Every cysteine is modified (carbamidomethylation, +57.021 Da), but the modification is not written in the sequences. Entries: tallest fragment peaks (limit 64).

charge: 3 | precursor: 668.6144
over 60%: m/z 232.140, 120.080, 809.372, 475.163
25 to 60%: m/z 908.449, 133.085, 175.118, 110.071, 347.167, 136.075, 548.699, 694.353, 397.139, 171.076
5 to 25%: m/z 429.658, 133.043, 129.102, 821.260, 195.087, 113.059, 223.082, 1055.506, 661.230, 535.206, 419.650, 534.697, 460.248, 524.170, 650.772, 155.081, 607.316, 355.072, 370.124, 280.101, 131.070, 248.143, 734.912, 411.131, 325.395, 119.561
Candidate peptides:
1. (fo)-GHGEDHCQFVDSFLDGR (prob. 0.90)
PTMs: formylation on the N-terminus | Calculated monoisotopic mass: 2002.8228 Da | Precursor mass error: -0.7 ppm | Intensity explained: 67% | Bond coverage: 14 of 16 | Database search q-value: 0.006 | From protein: Target of Nesh-SH3 (ABI3BP, Q7Z7G0) | Residues: 1000-1016 | Organism: Homo sapiens | Observed mass: 2002.821 Da | Stretches of unproven order: G1-H2, E4-D5
Annotated peaks:
y1 175.118
y2 232.140
y3 347.167
y4 460.248
y5 607.316
y6 694.353
y7 809.372
y8 908.449
y9 1055.506
b2 223.082
b3 280.101
b5 524.170
b6 661.230
b7 821.260
b7^2 411.131
b8^2 475.163
b9^2 548.699
a2 195.087
imm H 110.071
imm F 120.080
imm C(cam) 133.043

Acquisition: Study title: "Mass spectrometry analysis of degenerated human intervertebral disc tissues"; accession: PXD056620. In terms of species, the sample is from Homo sapiens. The sample: material: intervertebral disc; clinical group: degenerative disc disease. The sample was digested using trypsin. The instrument was Q Exactive HF, and the fragmentation method was HCD.